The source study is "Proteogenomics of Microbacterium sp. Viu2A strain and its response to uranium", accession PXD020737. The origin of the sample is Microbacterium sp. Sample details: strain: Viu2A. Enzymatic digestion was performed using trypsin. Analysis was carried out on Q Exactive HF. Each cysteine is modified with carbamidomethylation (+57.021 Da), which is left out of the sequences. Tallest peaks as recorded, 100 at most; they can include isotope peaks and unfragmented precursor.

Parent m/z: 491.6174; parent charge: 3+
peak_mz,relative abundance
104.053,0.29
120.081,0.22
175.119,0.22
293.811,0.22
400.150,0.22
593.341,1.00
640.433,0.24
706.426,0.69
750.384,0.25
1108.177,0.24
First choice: QQGRPSIIGFLTR, probability 90%
Elemental formula: C65H109N21O18 | Calculated mass: 1471.8259 Da | Intensity explained: 66% | Bonds covered: 3 of 12 | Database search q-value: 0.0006 | Observed mass: 1471.830 Da | Order not fixed by the main ion series: Q1-I7, G9-T12
Peak annotations: y5 = 593.341; y6 = 706.426; b7-NH3 = 750.384; y1 = 175.119; imm F = 120.081